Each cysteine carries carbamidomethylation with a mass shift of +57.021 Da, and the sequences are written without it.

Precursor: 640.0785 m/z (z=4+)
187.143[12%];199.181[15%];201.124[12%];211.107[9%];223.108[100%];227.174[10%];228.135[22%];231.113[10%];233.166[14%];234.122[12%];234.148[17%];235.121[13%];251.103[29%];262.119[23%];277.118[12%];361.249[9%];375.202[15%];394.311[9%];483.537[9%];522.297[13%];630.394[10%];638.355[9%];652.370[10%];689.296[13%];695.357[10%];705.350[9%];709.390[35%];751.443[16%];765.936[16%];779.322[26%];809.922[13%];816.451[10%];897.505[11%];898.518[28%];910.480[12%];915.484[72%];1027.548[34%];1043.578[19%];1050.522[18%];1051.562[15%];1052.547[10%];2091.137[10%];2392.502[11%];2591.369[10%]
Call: DKNEYEFTLNFLKPINVEESK
Est. probability: 90%
Runners-up: none
Modified residues: none | Formula: C116H177N27O38 | Precursor error: +3.9 ppm | Bonds covered: 9 of 20 | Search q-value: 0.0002 | Measured neutral mass: 2556.285 Da
Assignments: y2 = 234.15; int(LNF) = 375.20; y9²⁺ = 522.30; y11²⁺ = 652.37; y6 = 705.35; y12²⁺ = 709.39; y13²⁺ = 765.94; b6 = 779.32; y14²⁺ = 816.45; y8 = 915.48; y17-NH3²⁺ = 1027.55; y9 = 1043.58

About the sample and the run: Protease for the digest: trypsin. The technique used to fragment the peptides was HCD.